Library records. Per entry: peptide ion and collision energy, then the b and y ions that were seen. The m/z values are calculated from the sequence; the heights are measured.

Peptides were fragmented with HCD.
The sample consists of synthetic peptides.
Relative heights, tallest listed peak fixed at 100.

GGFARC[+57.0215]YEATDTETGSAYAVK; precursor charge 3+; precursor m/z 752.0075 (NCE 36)
(115.050 3) [b2]
(147.113 37) [y1]
(246.181 26) [y2]
(262.119 9) [b3]
(317.218 36) [y3]
(325.147 3) [b6++]
(333.156 5) [b4]
(406.679 3) [b7++]
(471.200 8) [b8++]
(480.282 29) [y4]
(489.257 18) [b5]
(506.719 3) [b9++]
(551.319 14) [y5]
(557.243 5) [b10++]
(614.756 2) [b11++]
(638.351 17) [y6]
(649.287 14) [b6]
(665.280 4) [b12++]
(695.372 53) [y7]
(780.325 3) [b14++]
(796.420 71) [y8]
(812.351 29) [b7]
(883.383 3) [y16++]
(925.463 23) [y9]
(941.393 100) [b8]
(1012.431 49) [b9]
(1026.510 17) [y10]
(1070.486 10) [y19++]
(1113.478 14) [b10]
(1141.537 10) [y11]
(1228.505 30) [b11]
(1242.585 5) [y12]
(1313.622 3) [y13]

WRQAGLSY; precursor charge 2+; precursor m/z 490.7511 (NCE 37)
(182.081 100) [y1]
(269.113 51) [y2]
(300.156 1) [b5++]
(343.188 17) [b2]
(400.214 2) [b7++]
(471.246 9) [b3]
(542.283 7) [b4]
(599.305 68) [b5]
(712.389 40) [b6]
(794.416 4) [y7]
(799.421 14) [b7]

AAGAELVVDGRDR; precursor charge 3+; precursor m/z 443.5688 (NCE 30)
(143.081 15) [b2]
(175.119 8) [y1]
(200.103 9) [b3]
(252.138 12) [y4++]
(309.651 1) [y5++]
(359.186 4) [y6++]
(408.720 10) [y7++]
(465.262 21) [y8++]
(503.268 6) [y4]
(529.783 20) [y9++]
(565.302 11) [y10++]
(593.812 100) [y11++]
(618.295 2) [y5]
(629.331 22) [y12++]
(717.364 4) [y6]
(816.432 1) [y7]